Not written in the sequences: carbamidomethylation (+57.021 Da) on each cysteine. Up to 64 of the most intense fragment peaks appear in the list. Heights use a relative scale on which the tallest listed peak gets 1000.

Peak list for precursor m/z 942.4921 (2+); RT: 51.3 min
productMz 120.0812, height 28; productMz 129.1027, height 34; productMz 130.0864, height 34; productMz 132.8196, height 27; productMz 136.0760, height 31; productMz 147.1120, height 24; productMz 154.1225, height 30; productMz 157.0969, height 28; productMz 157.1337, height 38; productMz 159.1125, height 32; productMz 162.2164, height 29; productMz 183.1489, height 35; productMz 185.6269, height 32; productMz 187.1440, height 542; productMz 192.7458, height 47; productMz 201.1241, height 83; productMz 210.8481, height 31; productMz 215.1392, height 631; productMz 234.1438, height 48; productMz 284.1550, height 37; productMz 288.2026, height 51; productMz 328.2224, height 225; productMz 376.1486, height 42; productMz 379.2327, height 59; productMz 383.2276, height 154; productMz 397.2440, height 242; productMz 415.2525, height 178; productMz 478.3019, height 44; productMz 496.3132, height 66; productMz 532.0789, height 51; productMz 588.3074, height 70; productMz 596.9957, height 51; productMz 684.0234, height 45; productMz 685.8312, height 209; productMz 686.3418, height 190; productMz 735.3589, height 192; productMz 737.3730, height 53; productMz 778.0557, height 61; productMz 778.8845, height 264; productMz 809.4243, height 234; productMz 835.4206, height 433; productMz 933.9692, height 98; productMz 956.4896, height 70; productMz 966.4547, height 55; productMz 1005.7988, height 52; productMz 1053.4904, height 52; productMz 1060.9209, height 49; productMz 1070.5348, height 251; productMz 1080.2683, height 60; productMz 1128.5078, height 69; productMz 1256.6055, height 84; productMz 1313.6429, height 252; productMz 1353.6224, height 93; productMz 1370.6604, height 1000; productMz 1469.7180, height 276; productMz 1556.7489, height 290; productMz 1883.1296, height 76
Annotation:
120.0812  Imm-F
129.1027  y1-H2O
130.0864  y1-NH3
147.1120  y1
157.0969  int VG
187.1440  a2
201.1241  int LS
215.1392  b2
234.1438  y2
328.2224  b3
397.2440  b4-H2O
415.2525  b4
496.3132  b5-H2O
685.8312  y12++
735.3589  y13++
778.8845  y14++
809.4243  y7
835.4206  y15++
933.9692  parent-NH3++
956.4896  y8
1053.4904  y9-NH3
1070.5348  y9
1256.6055  y10
1313.6429  y11
1353.6224  y12-NH3
1370.6604  y12
1469.7180  y13
1556.7489  y14
Interpretation: TLLSVGGWNFGSQRFSK
Estimated probability: 0.99
Not ruled out: n/a
Modifications: none | Calculated mass: 1882.9690 Da | Intensity explained: 79% | Backbone bonds with an ion: 11 of 16 | Source protein: Chitinase-3-like protein 1 (CHI3L1, P36222) | Protein positions: 92-108 | Stretches of unproven order: T1-L2, G11-F15

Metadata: Sample: Homo sapiens. Protease: trypsin. Fragment ions were generated by HCD.